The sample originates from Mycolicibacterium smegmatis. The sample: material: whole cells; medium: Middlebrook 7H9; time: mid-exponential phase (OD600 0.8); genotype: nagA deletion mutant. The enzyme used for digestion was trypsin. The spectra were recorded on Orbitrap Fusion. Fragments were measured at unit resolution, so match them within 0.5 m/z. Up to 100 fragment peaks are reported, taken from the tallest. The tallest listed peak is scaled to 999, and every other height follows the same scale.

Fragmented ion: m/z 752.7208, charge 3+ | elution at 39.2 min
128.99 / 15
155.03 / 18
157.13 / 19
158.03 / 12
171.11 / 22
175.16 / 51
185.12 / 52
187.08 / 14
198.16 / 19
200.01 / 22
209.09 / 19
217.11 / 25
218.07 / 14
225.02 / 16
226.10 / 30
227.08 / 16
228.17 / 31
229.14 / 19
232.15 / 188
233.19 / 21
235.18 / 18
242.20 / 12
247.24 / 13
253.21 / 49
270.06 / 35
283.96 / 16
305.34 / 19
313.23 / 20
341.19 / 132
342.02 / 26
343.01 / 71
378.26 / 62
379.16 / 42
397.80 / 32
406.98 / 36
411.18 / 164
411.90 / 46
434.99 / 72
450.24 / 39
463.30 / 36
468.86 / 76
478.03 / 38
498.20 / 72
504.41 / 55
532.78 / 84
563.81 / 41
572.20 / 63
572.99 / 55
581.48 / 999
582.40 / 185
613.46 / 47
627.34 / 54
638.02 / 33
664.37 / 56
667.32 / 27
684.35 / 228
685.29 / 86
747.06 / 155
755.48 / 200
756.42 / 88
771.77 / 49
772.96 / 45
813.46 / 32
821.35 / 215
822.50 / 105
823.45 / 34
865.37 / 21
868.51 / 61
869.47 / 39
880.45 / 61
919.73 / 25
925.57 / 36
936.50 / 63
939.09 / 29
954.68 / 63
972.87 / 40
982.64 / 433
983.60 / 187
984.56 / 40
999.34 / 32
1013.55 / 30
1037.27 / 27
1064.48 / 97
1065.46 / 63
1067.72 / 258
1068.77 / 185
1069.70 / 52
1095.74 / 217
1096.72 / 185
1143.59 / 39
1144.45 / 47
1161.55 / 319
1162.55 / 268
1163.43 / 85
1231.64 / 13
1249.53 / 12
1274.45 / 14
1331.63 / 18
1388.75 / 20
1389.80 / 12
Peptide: IRETIAALGGLPGADHGEHEGR [99%]
Molecular formula: C95H154N32O32
Calculated mass: 2255.1407 Da
Intensity explained: 66%
Bonds covered: 14 of 21
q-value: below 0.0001
Protein: FHA domain containing protein (MSMEI_1595, I7FGU0)
Position in protein: 143-164
Measured neutral mass: 2255.141 Da
Order not shown by the fragments: I1-I5, G13-A14, H19-E20
Peak identities: y1 175.16 | y2 232.15 | b2-NH3 253.21 | b7++ 378.26 | y7++ 411.18 | y8++ 468.86 | y4 498.20 | y10++ 532.78 | y11++ 581.48 | b5 613.46 | y5 627.34 | y12++ 638.02 | y6 684.35 | y6 M+1 685.29 | p-H2O+++ 747.06 | b7 755.48 | b7 M+1 756.42 | y7 821.35 | b8 868.51 | b8 M+1 869.47 | b9 925.57 | y8 936.50 | b10 982.64 | b10 M+1 983.60 | y10 1064.48 | y10 M+1 1065.46 | a11 1067.72 | b11 1095.74 | b11 M+1 1096.72 | y11 1161.55 | y11 M+1 1162.55 | y13 1331.63 | y14 1388.75 | y14 M+1 1389.80